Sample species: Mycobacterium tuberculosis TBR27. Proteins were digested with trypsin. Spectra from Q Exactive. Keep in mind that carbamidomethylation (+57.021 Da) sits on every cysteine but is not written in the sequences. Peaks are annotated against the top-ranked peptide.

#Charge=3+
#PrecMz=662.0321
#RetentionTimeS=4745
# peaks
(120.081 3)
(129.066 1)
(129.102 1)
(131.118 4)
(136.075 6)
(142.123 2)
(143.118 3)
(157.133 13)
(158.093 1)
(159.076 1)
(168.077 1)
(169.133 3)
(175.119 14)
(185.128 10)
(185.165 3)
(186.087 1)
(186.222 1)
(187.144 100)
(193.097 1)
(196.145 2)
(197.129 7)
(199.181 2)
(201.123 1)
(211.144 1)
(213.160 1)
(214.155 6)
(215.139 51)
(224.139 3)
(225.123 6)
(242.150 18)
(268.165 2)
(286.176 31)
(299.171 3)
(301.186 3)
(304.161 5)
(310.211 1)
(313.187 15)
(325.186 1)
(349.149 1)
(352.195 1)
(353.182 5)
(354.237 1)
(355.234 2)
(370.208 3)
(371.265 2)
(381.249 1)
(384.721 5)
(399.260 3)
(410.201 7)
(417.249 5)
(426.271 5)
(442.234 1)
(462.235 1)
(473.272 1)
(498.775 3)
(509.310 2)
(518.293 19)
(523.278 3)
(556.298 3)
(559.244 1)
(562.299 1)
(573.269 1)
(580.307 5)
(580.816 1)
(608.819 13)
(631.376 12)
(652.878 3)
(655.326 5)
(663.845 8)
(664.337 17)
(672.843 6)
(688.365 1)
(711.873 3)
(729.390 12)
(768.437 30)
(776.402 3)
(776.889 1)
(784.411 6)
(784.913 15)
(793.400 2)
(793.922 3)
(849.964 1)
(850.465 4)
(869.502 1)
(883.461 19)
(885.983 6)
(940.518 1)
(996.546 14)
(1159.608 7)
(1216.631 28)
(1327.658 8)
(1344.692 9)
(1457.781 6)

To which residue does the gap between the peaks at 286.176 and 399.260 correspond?
The difference is 113.084, which corresponds to leucine or isoleucine (L/I), residue mass 113.084.

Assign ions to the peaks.
175.12 y1, 304.16 y2, 417.25 y3, 518.29 y4, 631.38 y5, 384.72 y6^2+, 883.46 y7, 442.23 y7^2+, 996.55 y8, 498.78 y8^2+, 1159.61 y9, 580.31 y9^2+, 608.82 y10^2+, 1344.69 y11, 672.84 y11^2+, 1457.78 y12, 729.39 y12^2+, 849.96 y14^2+, 215.14 b2, 286.18 b3, 399.26 b4, 158.09 y1-NH3, 1327.66 y11-NH3, 663.85 y11-H2O^2+, 664.34 y11-NH3^2+, 784.91 y13-NH3^2+, 197.13 b2-H2O, 268.17 b3-H2O, 381.25 b4-H2O, 509.31 b5-H2O, 187.14 a2, 371.27 a4, 157.13 int(LA-CO), 185.13 int(LA), 186.09 int(QG), 214.16 int(LQ-CO), 242.15 int(LQ), 299.17 int(LQG), 313.19 int(ALQ), 349.15 int(QGY), 352.20 int(HLT), 355.23 int(LQL), 370.21 int(QLQ), 426.27 int(LALQ), 462.24 int(LQGY), 136.08 Y immonium, 580.82 y9^2+ isotope

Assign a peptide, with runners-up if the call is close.
TLALQLQGYLDHLTIER (0.99)

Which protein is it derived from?
Tyrosine recombinase XerD (xerD, P9WF33), residues 3 to 19.

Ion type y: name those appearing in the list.
y1, y2, y3, y4, y5, y6, y7, y8, y9, y10, y11, y12 and y14.